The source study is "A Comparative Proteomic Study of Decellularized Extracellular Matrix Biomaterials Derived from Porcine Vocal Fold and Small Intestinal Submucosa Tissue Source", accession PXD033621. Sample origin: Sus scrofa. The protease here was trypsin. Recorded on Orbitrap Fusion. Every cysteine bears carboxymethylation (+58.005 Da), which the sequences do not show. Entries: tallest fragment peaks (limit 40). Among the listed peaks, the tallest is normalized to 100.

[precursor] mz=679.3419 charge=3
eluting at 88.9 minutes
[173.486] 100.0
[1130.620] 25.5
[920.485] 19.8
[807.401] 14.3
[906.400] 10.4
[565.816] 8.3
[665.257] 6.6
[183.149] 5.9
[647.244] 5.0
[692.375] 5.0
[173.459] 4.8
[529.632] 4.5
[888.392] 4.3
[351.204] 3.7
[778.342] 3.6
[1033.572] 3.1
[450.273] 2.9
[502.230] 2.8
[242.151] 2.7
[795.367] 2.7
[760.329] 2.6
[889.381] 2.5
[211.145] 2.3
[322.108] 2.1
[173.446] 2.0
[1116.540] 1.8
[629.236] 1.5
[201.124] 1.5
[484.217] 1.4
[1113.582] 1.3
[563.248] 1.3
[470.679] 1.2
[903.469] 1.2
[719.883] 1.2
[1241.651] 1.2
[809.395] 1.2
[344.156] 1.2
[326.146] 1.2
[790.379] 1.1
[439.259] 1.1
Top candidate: AGGSASAM(+31.99)LQPLLDNQVGFK - fairly confident, 90%
Modifications: dioxidation on M8 | Chemical formula: C87H142N24O30S | Calculated monoisotopic mass: 2035.0044 Da | Backbone bonds with an ion: 11 of 19 | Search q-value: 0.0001 | Order not shown by the fragments: A1-A5, S6-A7, N15-Q16, G18-K20
Assignments:
351.204 y3
450.273 y4
692.375 y6
807.401 y7
920.485 y8
1033.572 y9
1130.620 y10
565.816 y10++
344.156 b5
502.230 b7
665.257 b8
778.342 b9
906.400 b10
1116.540 b12
790.379 y7-NH3
1241.651 y11-NH3
326.146 b5-H2O
484.217 b7-H2O
647.244 b8-H2O
760.329 b9-H2O
888.392 b10-H2O
889.381 b10-NH3
183.149 int. PL-CO
211.145 int. PL
242.151 int. LQ
322.108 int. SAM(+31.99)
439.259 int. PLLD